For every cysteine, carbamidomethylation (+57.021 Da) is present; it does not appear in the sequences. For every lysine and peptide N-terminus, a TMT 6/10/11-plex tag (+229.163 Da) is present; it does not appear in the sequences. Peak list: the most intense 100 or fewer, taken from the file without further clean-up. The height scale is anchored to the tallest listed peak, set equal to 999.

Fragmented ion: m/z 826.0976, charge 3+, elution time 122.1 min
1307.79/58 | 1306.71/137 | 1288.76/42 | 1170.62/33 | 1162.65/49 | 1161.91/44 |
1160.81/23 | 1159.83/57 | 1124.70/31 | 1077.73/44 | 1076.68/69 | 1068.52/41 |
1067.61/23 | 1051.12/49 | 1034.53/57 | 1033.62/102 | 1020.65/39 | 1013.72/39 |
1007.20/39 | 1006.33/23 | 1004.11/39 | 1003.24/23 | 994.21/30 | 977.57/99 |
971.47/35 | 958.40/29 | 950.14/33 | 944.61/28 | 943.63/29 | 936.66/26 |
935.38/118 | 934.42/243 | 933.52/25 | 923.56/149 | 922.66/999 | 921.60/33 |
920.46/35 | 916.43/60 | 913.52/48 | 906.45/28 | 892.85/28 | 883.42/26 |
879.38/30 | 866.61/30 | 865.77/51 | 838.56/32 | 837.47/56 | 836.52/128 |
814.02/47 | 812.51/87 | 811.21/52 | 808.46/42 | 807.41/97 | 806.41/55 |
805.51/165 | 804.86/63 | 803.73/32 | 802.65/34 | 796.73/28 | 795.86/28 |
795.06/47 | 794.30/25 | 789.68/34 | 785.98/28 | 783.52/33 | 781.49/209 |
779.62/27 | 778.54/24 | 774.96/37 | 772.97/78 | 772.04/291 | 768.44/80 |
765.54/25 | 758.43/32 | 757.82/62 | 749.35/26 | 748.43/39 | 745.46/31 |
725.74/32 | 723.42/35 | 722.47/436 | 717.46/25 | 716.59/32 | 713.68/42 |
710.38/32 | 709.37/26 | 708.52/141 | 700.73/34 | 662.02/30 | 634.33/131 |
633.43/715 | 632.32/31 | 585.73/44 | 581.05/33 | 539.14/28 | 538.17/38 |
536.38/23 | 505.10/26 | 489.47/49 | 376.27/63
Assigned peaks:
y1	376.27
y2	536.38
y3	633.43
y3 isotope	634.33
b11++	722.47
y4	748.43
b12++	772.04
y5	805.51
y5 isotope	806.41
b5	807.41
b5 isotope	808.46
b13++	836.52
y6-H2O	916.43
b6	920.46
b15++	922.66
y6	934.42
y6 isotope	935.38
b7	977.57
y7	1033.62
y7 isotope	1034.53
b8	1076.68
b8 isotope	1077.73
y8	1170.62
b10	1306.71
b10 isotope	1307.79
Call: LFTSELGVTEHVEGDPCK [confident, 99%]
Mods: only the fixed ones; Molecular formula: C103[13C]8H176N24[15N]2O35S; Calculated monoisotopic mass: 2475.2721 Da; Error: -0.5 ppm; Protein: Triple functional domain protein (TRIO, O75962); Position in protein: 1537-1554; Species: Homo sapiens; Stretches of unproven order: L1-E5, T9-E10

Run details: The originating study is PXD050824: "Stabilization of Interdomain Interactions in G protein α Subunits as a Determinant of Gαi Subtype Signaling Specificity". Sampled organism(s): Homo sapiens. Digestion was done with trypsin. How were the spectra acquired? On Orbitrap Fusion, using CID. Expect fragment mass errors of up to 0.5 m/z.